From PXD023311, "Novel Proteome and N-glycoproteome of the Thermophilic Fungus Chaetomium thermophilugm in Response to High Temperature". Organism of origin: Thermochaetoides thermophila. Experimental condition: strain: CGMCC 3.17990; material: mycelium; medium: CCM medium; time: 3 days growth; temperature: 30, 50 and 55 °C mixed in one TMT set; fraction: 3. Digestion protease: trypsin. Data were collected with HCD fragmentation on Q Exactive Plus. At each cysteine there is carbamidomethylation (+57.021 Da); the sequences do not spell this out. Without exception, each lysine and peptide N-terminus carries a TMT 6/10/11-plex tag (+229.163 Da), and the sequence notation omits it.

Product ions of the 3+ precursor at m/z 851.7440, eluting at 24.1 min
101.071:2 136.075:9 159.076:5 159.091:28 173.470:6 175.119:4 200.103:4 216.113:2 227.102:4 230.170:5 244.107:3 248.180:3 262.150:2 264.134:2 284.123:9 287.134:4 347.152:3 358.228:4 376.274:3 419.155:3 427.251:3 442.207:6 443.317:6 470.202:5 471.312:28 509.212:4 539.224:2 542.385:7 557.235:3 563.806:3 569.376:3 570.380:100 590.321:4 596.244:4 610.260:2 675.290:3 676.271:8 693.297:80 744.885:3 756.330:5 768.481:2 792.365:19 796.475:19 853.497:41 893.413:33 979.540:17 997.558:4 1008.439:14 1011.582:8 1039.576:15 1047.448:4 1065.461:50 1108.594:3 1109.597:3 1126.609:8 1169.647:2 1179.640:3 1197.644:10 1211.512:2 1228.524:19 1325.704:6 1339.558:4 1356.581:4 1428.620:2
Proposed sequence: AGIVPEGWSAQYGN[+0.9840]TVPSSCSR
Estimated probability: 99%
PTMs: deamidation on N14; Elemental formula: C107[13C]4H170N29[15N]O37S; Theoretical neutral mass: 2552.2168 Da; Cleavages seen: 18 of 21; Protein match: Glucoamylase (CTHT_0002240, G0RZA2); Location: 501-522; Organism: Chaetomium thermophilum; Order not fixed by the main ion series: A1-G2, P5-E6, S19-C20
Fragment matches:
b4	570.380
y6	693.297
y10	1065.461
b7	853.497
y8	893.413
b3	471.312
imm(W)	159.091
y11	1228.524
b6	796.475
y7	792.365
b8	1039.576
y9	1008.439
b10	1197.644
imm(Y)	136.075
internal-PEG	284.123
b9	1126.609
y6-17	676.271
a8	1011.582
a4	542.385
a3	443.317
b11	1325.704
internal-SA	159.076
internal-PEGW	470.202
cleaved tag	230.170
y12	1356.581
y4	509.212
y5	596.244
y1	175.119
internal-PE	227.102
internal-AQ	200.103
y10-18	1047.448
y12-17	1339.558
internal-SAQ	287.134
b2	358.228
b9-18+i	1109.597
y6(2+)	347.152
internal-GW	244.107
y6-18	675.290
internal-PEGWS	557.235
b9-18	1108.594
b10-18	1179.640
a6	768.481
y2	262.150
imm(Q)	101.071
internal-GW-28	216.113
a10	1169.647